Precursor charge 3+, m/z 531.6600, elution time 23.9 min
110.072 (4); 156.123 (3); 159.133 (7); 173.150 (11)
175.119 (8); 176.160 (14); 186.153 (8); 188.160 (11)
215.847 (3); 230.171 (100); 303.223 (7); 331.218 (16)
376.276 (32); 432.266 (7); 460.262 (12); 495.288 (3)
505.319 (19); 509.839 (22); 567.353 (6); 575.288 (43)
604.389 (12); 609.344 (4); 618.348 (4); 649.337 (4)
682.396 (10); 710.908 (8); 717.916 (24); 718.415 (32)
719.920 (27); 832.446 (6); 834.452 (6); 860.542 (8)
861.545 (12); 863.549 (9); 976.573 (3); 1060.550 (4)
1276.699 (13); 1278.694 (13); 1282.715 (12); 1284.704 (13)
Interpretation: [+229.1629]-TEDGK[+229.1629]VEK[+229.1629]
Certainty: strong, 90%
Molecular formula: C61[13C]12H124N13[15N]3O22 | Precursor mass error: +12.0 ppm | Intensity explained: 50% | Organism: Mus musculus
Fragment assignments: [(376.276, "y1"), (505.319, "y2"), (604.389, "y3"), (509.839, "y5(2+)"), (567.353, "y6(2+)"), (331.218, "b1"), (460.262, "b2"), (575.288, "b3"), (495.288, "b5(2+)"), (609.344, "b7(2+)"), (303.223, "a1"), (432.266, "a2"), (230.171, "cleaved tag")]

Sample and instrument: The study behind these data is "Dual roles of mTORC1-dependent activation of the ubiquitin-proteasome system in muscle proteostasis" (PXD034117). Sample source (organism): Mus musculus. Conditions of this sample: material: skeletal muscle. The protein sample was treated with trypsin for digestion. Acquisition was done on Q Exactive HF.